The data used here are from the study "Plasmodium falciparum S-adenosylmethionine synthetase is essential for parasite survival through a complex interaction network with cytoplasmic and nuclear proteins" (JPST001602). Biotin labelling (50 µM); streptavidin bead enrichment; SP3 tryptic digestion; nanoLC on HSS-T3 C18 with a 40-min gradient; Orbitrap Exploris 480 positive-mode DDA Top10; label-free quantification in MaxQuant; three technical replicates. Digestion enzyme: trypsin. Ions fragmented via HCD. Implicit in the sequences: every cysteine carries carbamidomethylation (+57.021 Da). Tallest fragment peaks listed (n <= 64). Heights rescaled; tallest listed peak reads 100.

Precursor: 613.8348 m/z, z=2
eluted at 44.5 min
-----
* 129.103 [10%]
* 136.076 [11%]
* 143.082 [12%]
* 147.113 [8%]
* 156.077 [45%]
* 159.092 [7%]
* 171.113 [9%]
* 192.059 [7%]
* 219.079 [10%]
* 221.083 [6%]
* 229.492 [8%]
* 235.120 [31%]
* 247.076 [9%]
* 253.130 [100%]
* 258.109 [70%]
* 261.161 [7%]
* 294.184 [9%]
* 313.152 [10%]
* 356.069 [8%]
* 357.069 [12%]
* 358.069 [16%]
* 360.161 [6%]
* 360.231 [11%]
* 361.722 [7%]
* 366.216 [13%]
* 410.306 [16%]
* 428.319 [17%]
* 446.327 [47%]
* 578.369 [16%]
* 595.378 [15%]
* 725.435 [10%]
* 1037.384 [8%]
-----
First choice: AADMLFLVLPH
Chance of being right: 99%
Modified residues: none | Elemental formula: C58H91N13O14S | Calculated mass: 1225.6529 Da | Error: +1.7 ppm | Bond coverage: 7 of 10 | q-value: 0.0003 | Peptide ends: one end was not made by the enzyme | Stretches of unproven order: M4-L5, L7-V8
Peak labels: 156.077 (y(1)); 253.130 (y(2)); 366.216 (y(3)); 578.369 (y(5)); 725.435 (y(6)); 143.082 (b(2)); 258.109 (b(3)); 235.120 (y(2)-18); 219.079 (int DM-28); 247.076 (int DM); 261.161 (int LF); 360.161 (int DML); 360.231 (int FLV)